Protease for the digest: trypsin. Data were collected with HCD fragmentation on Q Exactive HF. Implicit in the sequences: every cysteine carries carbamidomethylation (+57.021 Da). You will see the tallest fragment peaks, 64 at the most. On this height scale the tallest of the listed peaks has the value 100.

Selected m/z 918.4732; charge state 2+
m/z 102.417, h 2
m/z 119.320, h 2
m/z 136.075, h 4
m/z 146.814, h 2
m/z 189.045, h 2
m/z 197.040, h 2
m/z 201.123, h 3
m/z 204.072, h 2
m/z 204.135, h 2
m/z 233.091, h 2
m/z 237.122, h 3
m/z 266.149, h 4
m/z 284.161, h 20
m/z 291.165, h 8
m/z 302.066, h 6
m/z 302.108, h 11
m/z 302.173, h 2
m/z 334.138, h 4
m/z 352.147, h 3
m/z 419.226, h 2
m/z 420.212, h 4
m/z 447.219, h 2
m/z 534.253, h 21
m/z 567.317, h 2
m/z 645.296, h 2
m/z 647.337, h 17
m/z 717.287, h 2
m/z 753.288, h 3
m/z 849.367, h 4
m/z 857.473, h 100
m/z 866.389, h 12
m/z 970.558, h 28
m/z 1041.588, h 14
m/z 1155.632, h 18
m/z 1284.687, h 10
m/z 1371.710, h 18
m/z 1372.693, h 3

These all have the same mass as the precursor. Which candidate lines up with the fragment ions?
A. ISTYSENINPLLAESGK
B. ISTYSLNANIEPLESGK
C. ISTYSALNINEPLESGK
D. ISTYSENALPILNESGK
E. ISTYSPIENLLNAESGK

It's D: ISTYSENALPILNESGK. Looking at matched b and y ions, we get 9 for A, 7 for B, 7 for C, 14 for D and 7 for E.

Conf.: very high, 99%
Labelled peaks:
immonium Y	136.08
b2	201.12
y2	204.14
b3-H2O	284.16
y3	291.17
b3	302.17
y4	420.21
b4-H2O	447.22
y5	534.25
PILNE internal	567.32
y6	647.34
b8-NH3	849.37
y8	857.47
b8	866.39
y9	970.56
y10	1041.59
y11	1155.63
y12	1284.69
y13	1371.71